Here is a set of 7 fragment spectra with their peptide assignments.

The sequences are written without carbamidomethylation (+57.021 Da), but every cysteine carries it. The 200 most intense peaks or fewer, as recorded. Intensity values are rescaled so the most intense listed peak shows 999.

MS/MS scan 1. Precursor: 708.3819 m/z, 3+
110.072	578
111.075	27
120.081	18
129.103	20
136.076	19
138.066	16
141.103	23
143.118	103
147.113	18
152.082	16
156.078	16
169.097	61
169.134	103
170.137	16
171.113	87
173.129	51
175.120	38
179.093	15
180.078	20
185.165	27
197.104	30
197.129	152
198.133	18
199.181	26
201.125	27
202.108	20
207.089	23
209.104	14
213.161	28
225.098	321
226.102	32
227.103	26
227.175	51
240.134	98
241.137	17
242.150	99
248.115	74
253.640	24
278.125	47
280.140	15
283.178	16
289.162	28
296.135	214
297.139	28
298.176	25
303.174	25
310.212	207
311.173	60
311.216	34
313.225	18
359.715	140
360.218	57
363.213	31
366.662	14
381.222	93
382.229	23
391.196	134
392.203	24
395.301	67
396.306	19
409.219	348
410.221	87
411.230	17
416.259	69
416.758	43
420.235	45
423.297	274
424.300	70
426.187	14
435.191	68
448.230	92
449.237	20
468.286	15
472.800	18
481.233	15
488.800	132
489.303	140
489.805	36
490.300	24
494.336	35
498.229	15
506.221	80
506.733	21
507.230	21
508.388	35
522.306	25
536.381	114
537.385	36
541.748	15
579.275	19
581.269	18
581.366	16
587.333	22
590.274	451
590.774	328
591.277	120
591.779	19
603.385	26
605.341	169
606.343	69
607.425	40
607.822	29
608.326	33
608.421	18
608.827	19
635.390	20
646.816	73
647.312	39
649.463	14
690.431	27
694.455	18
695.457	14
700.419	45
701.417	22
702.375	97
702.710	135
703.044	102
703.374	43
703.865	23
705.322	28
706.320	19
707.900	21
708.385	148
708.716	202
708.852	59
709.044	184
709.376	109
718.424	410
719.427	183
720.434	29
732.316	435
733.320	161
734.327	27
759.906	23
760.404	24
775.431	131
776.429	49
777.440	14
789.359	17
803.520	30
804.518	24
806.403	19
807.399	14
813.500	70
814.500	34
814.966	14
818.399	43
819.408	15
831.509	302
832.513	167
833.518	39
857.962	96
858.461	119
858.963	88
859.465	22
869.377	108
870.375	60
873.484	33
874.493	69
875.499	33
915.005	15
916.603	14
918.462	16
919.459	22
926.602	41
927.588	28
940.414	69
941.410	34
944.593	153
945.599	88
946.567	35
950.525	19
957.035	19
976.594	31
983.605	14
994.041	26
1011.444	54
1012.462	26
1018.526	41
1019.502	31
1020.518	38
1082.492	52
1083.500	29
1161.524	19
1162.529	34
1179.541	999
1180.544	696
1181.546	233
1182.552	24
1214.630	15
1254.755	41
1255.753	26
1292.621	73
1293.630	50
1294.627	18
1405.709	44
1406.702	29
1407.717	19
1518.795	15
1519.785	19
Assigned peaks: 110.072 = H immonium, 111.075 = H immonium iso1, 141.103 = PA-CO internal, 169.097 = PA internal, 169.134 = PV-CO internal, 170.137 = PV-CO internal iso1, 185.165 = VL-CO internal, 197.104 = a2, 197.129 = PV internal, 198.133 = PV internal iso1, 199.181 = LL-CO internal, 207.089 = b2-H2O, 209.104 = AH internal, 213.161 = VL internal, 225.098 = b2, 226.102 = b2 iso1, 227.103 = PE internal, 227.175 = LL internal, 240.134 = PAA internal, 241.137 = PAA internal iso1, 253.640 = b5 2+, 278.125 = b3-H2O, 280.140 = AAH internal, 296.135 = b3, 297.139 = b3 iso1, 303.174 = b6 2+, 310.212 = LPV internal, 311.173 = PAAA internal, 311.216 = LPV internal iso1, 359.715 = b7 2+, 360.218 = b7 2+ iso1, 366.662 = y6 2+, 381.222 = a4, 382.229 = a4 iso1, 391.196 = y3, 392.203 = y3 iso1, 409.219 = b4, 410.221 = b4 iso1, 416.259 = b8 2+, 416.758 = b8 2+ iso1, 423.297 = LPVL internal, 424.300 = LPVL internal iso1, 426.187 = y7-H2O 2+, 435.191 = y7 2+, 448.230 = PAAAH internal, 449.237 = PAAAH internal iso1, 472.800 = b9 2+, 498.229 = PEDR internal, 506.221 = y4, 536.381 = PVLLI internal, 537.385 = PVLLI internal iso1, 541.748 = y10 2+, 581.269 = y11-H2O 2+, 587.333 = b6-H2O, 590.274 = y11 2+, 590.774 = y11 2+ iso1, 591.277 = y11 2+ iso2, 591.779 = y11 2+ iso3, 605.341 = b6, 606.343 = b6 iso1, 646.816 = y12 2+, 647.312 = y12 2+ iso1, 690.431 = a7, 700.419 = b7-H2O, 701.417 = b7-H2O iso1, 702.375 = parent-H2O 3+, 702.710 = parent-H2O 3+ iso1, 703.044 = parent-H2O 3+ iso2, 703.374 = parent-H2O 3+ iso3, 708.385 = parent 3+, 708.716 = parent 3+ iso1, 709.044 = parent 3+ iso2, 709.376 = parent 3+ iso3, 718.424 = b7, 719.427 = b7 iso1, 720.434 = b7 iso2, 732.316 = y6, 733.320 = y6 iso1, 734.327 = y6 iso2, 759.906 = y14 2+, 760.404 = y14 2+ iso1, 803.520 = a8, 804.518 = a8 iso1, 813.500 = b8-H2O, 814.500 = b8-H2O iso1, 831.509 = b8, 832.513 = b8 iso1, 833.518 = b8 iso2, 857.962 = y16 2+, 858.461 = y16 2+ iso1, 858.963 = y16 2+ iso2, 859.465 = y16 2+ iso3, 869.377 = y7, 870.375 = y7 iso1, 916.603 = a9, 940.414 = y8, 941.410 = y8 iso1, 944.593 = b9, 945.599 = b9 iso1, 1011.444 = y9, 1082.492 = y10, 1083.500 = y10 iso1, 1161.524 = y11-H2O, 1179.541 = y11, 1180.544 = y11 iso1, 1181.546 = y11 iso2, 1182.552 = y11 iso3, 1254.755 = b13, 1255.753 = b13 iso1, 1292.621 = y12, 1293.630 = y12 iso1, 1294.627 = y12 iso2, 1405.709 = y13, 1406.702 = y13 iso1, 1407.717 = y13 iso2, 1518.795 = y14
Likeliest peptide: HSALPVLLIPAAAHPEDRES (prob. 99%)
Precursor neutral mass: 2122.124 Da

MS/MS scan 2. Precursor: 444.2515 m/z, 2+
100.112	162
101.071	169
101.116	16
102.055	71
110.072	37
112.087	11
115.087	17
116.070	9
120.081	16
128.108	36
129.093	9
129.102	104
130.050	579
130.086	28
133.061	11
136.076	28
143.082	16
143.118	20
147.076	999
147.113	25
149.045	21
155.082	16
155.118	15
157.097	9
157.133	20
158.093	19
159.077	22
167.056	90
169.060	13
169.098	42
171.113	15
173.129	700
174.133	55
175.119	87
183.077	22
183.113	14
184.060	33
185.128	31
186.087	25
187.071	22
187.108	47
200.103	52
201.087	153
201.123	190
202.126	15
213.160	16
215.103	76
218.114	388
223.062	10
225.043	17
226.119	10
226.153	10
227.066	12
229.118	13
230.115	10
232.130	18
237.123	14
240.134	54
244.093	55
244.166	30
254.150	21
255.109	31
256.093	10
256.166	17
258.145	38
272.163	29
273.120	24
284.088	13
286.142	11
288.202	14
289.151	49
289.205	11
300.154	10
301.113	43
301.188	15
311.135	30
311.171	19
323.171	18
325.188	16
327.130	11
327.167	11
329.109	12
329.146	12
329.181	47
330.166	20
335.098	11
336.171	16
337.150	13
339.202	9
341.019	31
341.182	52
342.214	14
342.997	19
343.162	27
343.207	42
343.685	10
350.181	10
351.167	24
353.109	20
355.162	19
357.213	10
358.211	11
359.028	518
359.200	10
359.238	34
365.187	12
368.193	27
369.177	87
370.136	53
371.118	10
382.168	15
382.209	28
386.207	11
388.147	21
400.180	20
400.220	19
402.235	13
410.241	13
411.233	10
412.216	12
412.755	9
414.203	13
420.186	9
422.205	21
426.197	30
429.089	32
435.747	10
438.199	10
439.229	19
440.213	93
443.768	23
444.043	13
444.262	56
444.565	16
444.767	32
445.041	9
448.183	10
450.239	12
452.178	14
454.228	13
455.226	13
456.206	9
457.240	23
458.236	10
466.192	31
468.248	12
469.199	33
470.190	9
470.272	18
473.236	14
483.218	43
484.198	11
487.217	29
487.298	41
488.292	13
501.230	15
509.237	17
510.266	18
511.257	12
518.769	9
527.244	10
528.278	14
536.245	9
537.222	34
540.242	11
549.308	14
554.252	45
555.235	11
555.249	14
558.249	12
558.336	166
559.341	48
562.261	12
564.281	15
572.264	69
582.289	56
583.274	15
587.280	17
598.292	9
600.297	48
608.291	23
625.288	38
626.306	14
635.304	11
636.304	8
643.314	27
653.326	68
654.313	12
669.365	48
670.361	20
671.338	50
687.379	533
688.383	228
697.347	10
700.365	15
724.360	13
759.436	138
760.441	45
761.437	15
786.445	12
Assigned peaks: 101.071 = Q immonium, 102.055 = E immonium, 112.087 = R-NH3 immonium, 158.093 = y1-NH3, 173.129 = a2, 174.133 = a2 iso1, 175.119 = y1, 183.113 = b2-H2O, 201.123 = b2, 202.126 = b2 iso1, 288.202 = y2, 300.154 = VEA internal, 311.135 = EAQ-H2O internal, 329.146 = EAQ internal, 330.166 = b3, 342.214 = y3-NH3, 359.238 = y3, 400.180 = EAQA internal, 470.272 = y4-NH3, 487.298 = y4, 558.336 = y5, 559.341 = y5 iso1, 582.289 = b6-H2O, 583.274 = b6-NH3, 600.297 = b6, 669.365 = y6-H2O, 687.379 = y6, 688.383 = y6 iso1, 786.445 = y7
Likeliest peptide: TVEAQALR (prob. 99%)
Precursor neutral mass: 886.488 Da

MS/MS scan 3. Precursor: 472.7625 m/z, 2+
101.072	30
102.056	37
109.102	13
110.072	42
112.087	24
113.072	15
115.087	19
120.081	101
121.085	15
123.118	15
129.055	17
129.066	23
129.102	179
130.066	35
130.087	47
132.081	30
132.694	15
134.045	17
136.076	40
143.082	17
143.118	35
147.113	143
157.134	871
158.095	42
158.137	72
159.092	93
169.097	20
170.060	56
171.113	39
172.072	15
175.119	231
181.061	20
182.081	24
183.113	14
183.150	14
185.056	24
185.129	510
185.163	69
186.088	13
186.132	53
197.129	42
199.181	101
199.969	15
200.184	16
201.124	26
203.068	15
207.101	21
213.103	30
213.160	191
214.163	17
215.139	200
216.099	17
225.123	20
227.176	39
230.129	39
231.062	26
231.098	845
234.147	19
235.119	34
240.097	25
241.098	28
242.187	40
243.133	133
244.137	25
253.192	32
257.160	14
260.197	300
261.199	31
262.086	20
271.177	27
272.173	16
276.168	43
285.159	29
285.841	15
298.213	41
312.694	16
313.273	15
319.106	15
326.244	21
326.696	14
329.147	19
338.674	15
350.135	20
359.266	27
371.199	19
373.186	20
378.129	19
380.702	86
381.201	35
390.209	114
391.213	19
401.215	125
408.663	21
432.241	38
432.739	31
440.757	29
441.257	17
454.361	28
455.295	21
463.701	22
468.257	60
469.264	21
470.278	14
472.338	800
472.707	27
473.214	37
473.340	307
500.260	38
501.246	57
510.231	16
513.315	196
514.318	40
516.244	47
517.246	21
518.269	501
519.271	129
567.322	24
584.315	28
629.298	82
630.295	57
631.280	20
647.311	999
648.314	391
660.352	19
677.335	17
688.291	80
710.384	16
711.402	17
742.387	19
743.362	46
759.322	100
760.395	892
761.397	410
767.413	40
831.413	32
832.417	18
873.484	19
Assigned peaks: 101.072 = Q immonium, 102.056 = E immonium, 112.087 = R-NH3 immonium, 157.134 = a2, 158.095 = y1-NH3, 158.137 = a2 iso1, 175.119 = y1, 185.129 = b2, 186.132 = b2 iso1, 199.181 = LI-CO internal, 200.184 = LI-CO internal iso1, 215.139 = IE-CO internal, 216.099 = NT internal, 225.123 = IE-H2O internal, 227.176 = LI internal, 243.133 = IE internal, 244.137 = IE internal iso1, 276.168 = y2, 298.213 = b3, 373.186 = y3-NH3, 380.702 = y6 2+, 381.201 = y6 2+ iso1, 390.209 = y3, 391.213 = y3 iso1, 500.260 = y4-H2O, 501.246 = y4-NH3, 518.269 = y4, 519.271 = y4 iso1, 629.298 = y5-H2O, 647.311 = y5, 648.314 = y5 iso1, 742.387 = y6-H2O, 760.395 = y6, 761.397 = y6 iso1, 873.484 = y7
Likeliest peptide: ALIEQNTR (prob. 99%)
Precursor neutral mass: 943.510 Da

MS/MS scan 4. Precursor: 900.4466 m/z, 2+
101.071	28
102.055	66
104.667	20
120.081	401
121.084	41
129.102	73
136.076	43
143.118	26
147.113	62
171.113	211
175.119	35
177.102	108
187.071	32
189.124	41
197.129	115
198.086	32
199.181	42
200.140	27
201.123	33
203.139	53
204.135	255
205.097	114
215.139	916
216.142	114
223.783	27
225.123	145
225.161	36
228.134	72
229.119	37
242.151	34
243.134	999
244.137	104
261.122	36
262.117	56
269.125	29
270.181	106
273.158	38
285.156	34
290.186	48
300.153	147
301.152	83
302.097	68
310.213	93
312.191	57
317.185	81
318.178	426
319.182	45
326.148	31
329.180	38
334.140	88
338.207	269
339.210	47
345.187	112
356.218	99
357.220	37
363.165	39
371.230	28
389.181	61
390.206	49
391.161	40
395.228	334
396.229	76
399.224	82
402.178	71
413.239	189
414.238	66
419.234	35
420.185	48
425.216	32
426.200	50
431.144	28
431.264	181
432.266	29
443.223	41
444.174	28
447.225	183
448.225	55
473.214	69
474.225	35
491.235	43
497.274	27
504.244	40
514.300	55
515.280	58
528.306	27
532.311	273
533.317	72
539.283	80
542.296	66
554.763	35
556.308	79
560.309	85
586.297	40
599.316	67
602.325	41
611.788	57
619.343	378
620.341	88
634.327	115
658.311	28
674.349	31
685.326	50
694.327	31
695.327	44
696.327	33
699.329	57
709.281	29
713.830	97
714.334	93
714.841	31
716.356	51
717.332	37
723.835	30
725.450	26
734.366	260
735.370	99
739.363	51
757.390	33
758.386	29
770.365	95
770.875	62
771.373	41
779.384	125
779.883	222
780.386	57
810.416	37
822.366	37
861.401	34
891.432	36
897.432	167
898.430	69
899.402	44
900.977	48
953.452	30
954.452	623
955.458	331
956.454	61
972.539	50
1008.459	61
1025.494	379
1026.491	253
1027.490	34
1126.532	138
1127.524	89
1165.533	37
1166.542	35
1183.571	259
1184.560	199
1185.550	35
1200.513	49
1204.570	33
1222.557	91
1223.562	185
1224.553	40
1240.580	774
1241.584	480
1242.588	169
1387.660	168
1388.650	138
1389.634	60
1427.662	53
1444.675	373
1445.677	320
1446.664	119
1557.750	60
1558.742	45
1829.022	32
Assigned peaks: 102.055 = a1, 120.081 = F immonium, 121.084 = F immonium iso1, 129.102 = y1-H2O, 136.076 = Y immonium, 143.118 = IG-CO internal, 147.113 = y1, 171.113 = IG internal, 177.102 = GF-CO internal, 200.140 = LN-CO internal, 204.135 = y2, 205.097 = GF internal, 215.139 = a2, 216.142 = a2 iso1, 225.123 = b2-H2O, 228.134 = LN internal, 243.134 = b2, 244.137 = b2 iso1, 262.117 = GFG internal, 285.156 = LNG internal, 301.152 = y3-NH3, 318.178 = y3, 319.182 = y3 iso1, 329.180 = TLN internal, 338.207 = b3-H2O, 339.210 = b3-H2O iso1, 356.218 = b3, 357.220 = b3 iso1, 363.165 = FGGT internal, 395.228 = b4-H2O, 396.229 = b4-H2O iso1, 413.239 = b4, 431.264 = y4, 432.266 = y4 iso1, 504.244 = y10-H2O 2+, 514.300 = y5-H2O, 515.280 = y5-NH3, 532.311 = y5, 533.317 = y5 iso1, 542.296 = b5-H2O, 554.763 = y11-H2O 2+, 560.309 = b5, 599.316 = b6-H2O, 611.788 = y13-H2O 2+, 619.343 = y6, 620.341 = y6 iso1, 674.349 = b7, 685.326 = y14-H2O 2+, 694.327 = y14 2+, 713.830 = y15-H2O 2+, 714.334 = y15-H2O 2+ iso1, 714.841 = y15-H2O 2+ iso2, 716.356 = y7-H2O, 734.366 = y7, 735.370 = y7 iso1, 757.390 = b8-H2O, 779.384 = y16 2+, 779.883 = y16 2+ iso1, 780.386 = y16 2+ iso2, 891.432 = parent-H2O 2+, 897.432 = y8, 898.430 = y8 iso1, 954.452 = y9, 955.458 = y9 iso1, 956.454 = y9 iso2, 1008.459 = y10-NH3, 1025.494 = y10, 1026.491 = y10 iso1, 1027.490 = y10 iso2, 1126.532 = y11, 1183.571 = y12, 1222.557 = y13-H2O, 1223.562 = y13-NH3, 1240.580 = y13, 1241.584 = y13 iso1, 1242.588 = y13 iso2, 1387.660 = y14, 1427.662 = y15-NH3, 1444.675 = y15, 1445.677 = y15 iso1, 1557.750 = y16, 1558.742 = y16 iso1
Likeliest peptide: EIIGFGGTAGYDSTLNGK (prob. 99%)
Precursor neutral mass: 1798.879 Da

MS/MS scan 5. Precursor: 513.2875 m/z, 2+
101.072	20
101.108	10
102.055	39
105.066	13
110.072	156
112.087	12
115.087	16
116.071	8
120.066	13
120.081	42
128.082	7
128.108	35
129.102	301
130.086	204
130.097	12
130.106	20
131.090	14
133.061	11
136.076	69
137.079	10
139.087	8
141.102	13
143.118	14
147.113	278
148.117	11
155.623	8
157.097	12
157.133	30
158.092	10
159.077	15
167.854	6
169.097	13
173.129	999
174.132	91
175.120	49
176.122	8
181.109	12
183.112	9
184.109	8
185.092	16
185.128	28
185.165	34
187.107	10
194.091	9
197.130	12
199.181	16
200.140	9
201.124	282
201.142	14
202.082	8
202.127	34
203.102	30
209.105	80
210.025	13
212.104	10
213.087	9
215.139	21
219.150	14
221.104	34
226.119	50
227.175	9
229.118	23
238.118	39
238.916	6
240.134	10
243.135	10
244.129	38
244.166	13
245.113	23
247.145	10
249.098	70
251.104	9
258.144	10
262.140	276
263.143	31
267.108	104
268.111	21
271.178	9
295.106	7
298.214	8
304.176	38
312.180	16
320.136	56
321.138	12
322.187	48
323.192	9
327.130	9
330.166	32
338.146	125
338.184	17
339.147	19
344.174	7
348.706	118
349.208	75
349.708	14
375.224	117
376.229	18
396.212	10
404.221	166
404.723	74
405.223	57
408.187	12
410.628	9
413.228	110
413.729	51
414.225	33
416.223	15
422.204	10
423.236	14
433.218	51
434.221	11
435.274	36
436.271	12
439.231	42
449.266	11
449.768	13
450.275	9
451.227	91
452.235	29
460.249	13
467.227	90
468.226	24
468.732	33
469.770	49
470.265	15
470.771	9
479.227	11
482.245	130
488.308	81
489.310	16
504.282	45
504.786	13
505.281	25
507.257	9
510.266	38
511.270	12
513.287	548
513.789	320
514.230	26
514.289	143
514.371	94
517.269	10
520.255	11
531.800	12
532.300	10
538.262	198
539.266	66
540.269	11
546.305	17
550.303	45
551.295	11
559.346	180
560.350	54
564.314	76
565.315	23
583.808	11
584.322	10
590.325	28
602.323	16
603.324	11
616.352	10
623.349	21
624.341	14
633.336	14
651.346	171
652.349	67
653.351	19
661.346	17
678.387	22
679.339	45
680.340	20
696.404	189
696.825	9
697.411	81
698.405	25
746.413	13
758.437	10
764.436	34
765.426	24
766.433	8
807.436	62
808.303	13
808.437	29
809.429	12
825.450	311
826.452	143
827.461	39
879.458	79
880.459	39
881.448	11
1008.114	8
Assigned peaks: 101.108 = K immonium, 102.055 = E immonium, 110.072 = H immonium, 129.102 = y1-H2O, 130.086 = y1-NH3, 130.106 = y1-H2O iso1, 131.090 = y1-NH3 iso1, 147.113 = y1, 148.117 = y1 iso1, 157.133 = AI-CO internal, 173.129 = a2, 174.132 = a2 iso1, 181.109 = HA-CO internal, 183.112 = b2-H2O, 185.128 = AI internal, 199.181 = II-CO internal, 201.124 = b2, 202.127 = b2 iso1, 209.105 = HA internal, 215.139 = IE-CO internal, 227.175 = II internal, 229.118 = ID internal, 243.135 = IE internal, 244.129 = y2-H2O, 245.113 = y2-NH3, 249.098 = EH-H2O internal, 262.140 = y2, 263.143 = y2 iso1, 267.108 = EH internal, 268.111 = EH internal iso1, 298.214 = AII internal, 320.136 = EHA-H2O internal, 321.138 = EHA-H2O internal iso1, 322.187 = HAI internal, 323.192 = HAI internal iso1, 330.166 = b3, 338.146 = EHA internal, 339.147 = EHA internal iso1, 348.706 = y6 2+, 349.208 = y6 2+ iso1, 349.708 = y6 2+ iso2, 375.224 = y3, 376.229 = y3 iso1, 404.221 = y7-H2O 2+, 404.723 = y7-H2O 2+ iso1, 405.223 = y7-H2O 2+ iso2, 413.228 = y7 2+, 413.729 = y7 2+ iso1, 435.274 = HAII internal, 439.231 = a4, 451.227 = IEHA internal, 467.227 = b4, 468.226 = b4 iso1, 469.770 = y8 2+, 488.308 = y4, 489.310 = y4 iso1, 504.282 = parent-H2O 2+, 504.786 = parent-H2O 2+ iso1, 510.266 = a5, 511.270 = a5 iso1, 513.287 = parent 2+, 513.789 = parent 2+ iso1, 514.289 = parent 2+ iso2, 520.255 = b5-H2O, 538.262 = b5, 539.266 = b5 iso1, 540.269 = b5 iso2, 559.346 = y5, 560.350 = y5 iso1, 623.349 = a6, 633.336 = b6-H2O, 651.346 = b6, 652.349 = b6 iso1, 653.351 = b6 iso2, 696.404 = y6, 697.411 = y6 iso1, 746.413 = b7-H2O, 764.436 = b7, 807.436 = y7-H2O, 808.437 = y7-H2O iso1, 825.450 = y7, 826.452 = y7 iso1, 827.461 = y7 iso2, 879.458 = b8, 880.459 = b8 iso1
Likeliest peptide: SIEHAIIDK (prob. 99%)
Precursor neutral mass: 1024.560 Da

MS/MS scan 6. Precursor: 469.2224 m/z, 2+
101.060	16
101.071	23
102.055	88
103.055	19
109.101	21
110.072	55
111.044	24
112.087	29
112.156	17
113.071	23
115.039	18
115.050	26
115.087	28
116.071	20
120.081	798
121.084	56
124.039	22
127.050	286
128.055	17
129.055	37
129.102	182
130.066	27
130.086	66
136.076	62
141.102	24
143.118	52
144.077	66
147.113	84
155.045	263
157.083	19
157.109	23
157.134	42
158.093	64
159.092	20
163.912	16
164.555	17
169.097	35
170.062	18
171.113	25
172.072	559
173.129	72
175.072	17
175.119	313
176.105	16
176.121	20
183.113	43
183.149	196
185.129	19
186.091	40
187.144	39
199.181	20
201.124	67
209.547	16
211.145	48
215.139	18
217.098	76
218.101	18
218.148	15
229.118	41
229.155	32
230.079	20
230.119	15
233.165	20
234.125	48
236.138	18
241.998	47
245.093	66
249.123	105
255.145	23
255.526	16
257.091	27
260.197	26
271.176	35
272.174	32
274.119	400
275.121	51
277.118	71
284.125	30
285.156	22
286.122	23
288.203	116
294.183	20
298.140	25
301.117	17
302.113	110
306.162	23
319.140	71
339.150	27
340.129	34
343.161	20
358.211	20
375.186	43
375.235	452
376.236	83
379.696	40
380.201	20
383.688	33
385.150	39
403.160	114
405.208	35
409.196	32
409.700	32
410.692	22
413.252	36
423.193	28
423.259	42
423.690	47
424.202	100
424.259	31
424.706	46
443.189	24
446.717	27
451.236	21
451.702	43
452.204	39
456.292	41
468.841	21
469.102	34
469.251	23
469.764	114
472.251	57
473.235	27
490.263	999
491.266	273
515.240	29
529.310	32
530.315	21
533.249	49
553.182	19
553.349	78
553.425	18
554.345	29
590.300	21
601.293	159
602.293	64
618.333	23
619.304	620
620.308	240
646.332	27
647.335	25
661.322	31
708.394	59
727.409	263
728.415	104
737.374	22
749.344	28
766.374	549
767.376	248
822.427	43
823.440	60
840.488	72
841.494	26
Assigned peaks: 102.055 = E immonium, 112.087 = R-NH3 immonium, 120.081 = F immonium, 121.084 = F immonium iso1, 144.077 = a2, 155.045 = b2-NH3, 157.109 = y1-H2O, 158.093 = y1-NH3, 172.072 = b2, 173.129 = SL-CO internal, 175.119 = y1, 176.121 = y1 iso1, 183.113 = SL-H2O internal, 201.124 = SL internal, 249.123 = FE-CO internal, 271.176 = y2-NH3, 277.118 = FE internal, 288.203 = y2, 302.113 = b3-NH3, 319.140 = b3, 358.211 = y3-NH3, 375.235 = y3, 376.236 = y3 iso1, 383.688 = y6 2+, 472.251 = y4-H2O, 473.235 = y4-NH3, 490.263 = y4, 491.266 = y4 iso1, 601.293 = y5-H2O, 602.293 = y5-H2O iso1, 619.304 = y5, 620.308 = y5 iso1, 749.344 = y6-NH3, 766.374 = y6, 767.376 = y6 iso1
Likeliest peptide: GNFEDSLR (prob. 99%)
Precursor neutral mass: 936.430 Da

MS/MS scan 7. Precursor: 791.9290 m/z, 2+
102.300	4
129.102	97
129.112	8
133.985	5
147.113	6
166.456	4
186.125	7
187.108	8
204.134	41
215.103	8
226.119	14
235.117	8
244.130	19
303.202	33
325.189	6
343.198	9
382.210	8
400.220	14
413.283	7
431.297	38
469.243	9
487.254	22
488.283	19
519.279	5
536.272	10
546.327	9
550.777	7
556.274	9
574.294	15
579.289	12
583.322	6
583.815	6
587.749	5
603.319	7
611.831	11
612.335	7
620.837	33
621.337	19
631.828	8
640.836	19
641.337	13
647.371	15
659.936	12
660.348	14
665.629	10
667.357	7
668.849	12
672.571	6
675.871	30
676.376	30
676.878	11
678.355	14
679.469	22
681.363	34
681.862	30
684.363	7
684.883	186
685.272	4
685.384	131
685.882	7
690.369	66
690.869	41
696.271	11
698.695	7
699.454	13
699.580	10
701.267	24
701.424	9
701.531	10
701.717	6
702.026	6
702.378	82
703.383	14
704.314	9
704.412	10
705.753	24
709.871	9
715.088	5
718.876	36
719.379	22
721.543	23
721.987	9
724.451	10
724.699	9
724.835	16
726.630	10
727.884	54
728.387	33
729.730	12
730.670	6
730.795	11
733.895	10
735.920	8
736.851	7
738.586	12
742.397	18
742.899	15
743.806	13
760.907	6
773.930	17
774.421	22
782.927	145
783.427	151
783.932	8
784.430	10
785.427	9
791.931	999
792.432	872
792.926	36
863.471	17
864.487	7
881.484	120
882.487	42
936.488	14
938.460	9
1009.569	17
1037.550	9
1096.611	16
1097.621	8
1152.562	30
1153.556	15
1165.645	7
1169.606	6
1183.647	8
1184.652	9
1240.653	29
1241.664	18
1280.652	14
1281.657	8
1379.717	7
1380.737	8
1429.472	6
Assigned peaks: 129.102 = y1-H2O, 147.113 = y1, 186.125 = y2-H2O, 187.108 = a2, 204.134 = y2, 215.103 = b2, 235.117 = PH internal, 244.130 = DK internal, 303.202 = y3, 325.189 = b3-H2O, 343.198 = b3, 382.210 = b4-H2O, 400.220 = b4, 431.297 = y4, 469.243 = b5-H2O, 487.254 = b5, 519.279 = b10 2+, 546.327 = y5, 556.274 = b6-H2O, 579.289 = PHTDK internal, 583.322 = y11-H2O 2+, 583.815 = y11-NH3 2+, 611.831 = y12-H2O 2+, 612.335 = y12-H2O 2+ iso1, 620.837 = y12 2+, 621.337 = y12 2+ iso1, 631.828 = b12-H2O 2+, 640.836 = b12 2+, 641.337 = b12 2+ iso1, 647.371 = y6, 675.871 = y13-H2O 2+, 676.376 = y13-NH3 2+, 676.878 = y13-NH3 2+ iso1, 678.355 = PHTDKV internal, 681.363 = b13-H2O 2+, 681.862 = b13-H2O 2+ iso1, 684.363 = b7-H2O, 684.883 = y13 2+, 685.384 = y13 2+ iso1, 685.882 = y13 2+ iso2, 690.369 = b13 2+, 690.869 = b13 2+ iso1, 702.378 = b7, 703.383 = b7 iso1, 709.871 = b14-H2O 2+, 718.876 = b14 2+, 719.379 = b14 2+ iso1, 742.397 = y14 2+, 742.899 = y14 2+ iso1, 782.927 = parent-H2O 2+, 783.427 = parent-H2O 2+ iso1, 783.932 = parent-H2O 2+ iso2, 784.430 = parent-H2O 2+ iso3, 791.931 = parent 2+, 792.432 = parent 2+ iso1, 863.471 = y8-H2O, 881.484 = y8, 882.487 = y8 iso1, 936.488 = b9, 1009.569 = y9, 1037.550 = b10, 1096.611 = y10, 1097.621 = y10 iso1, 1152.562 = b11, 1153.556 = b11 iso1, 1165.645 = y11-H2O, 1183.647 = y11, 1184.652 = y11 iso1, 1240.653 = y12, 1241.664 = y12 iso1, 1280.652 = b12, 1281.657 = b12 iso1, 1379.717 = b13
Likeliest peptide: VDKGSSKPHTDKVGK (prob. 99%)
Precursor neutral mass: 1581.843 Da

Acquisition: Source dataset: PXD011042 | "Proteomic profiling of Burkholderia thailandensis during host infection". Species listed for the study: Homo sapiens and Burkholderia thailandensis. The study applies BONCAT labelling (azidonorleucine incorporated through an engineered methionyl-tRNA synthetase, then biotin click chemistry and streptavidin enrichment) to Burkholderia thailandensis. It profiles the bacterial proteome during infection of A549 human lung epithelial cells and compares it with bacterial monoculture in LB. Input lysates and enriched eluates were analysed, with three biological replicates per condition for the quantitative comparison. Click reaction with biotin-alkyne and streptavidin enrichment; short SDS-PAGE lane cut into 10 bands, in-gel trypsin digestion; nanoLC C18 coupled to Q Exactive, data-dependent top-15, label-free spectral counting. Digestion protease: trypsin. Recorded on Q Exactive.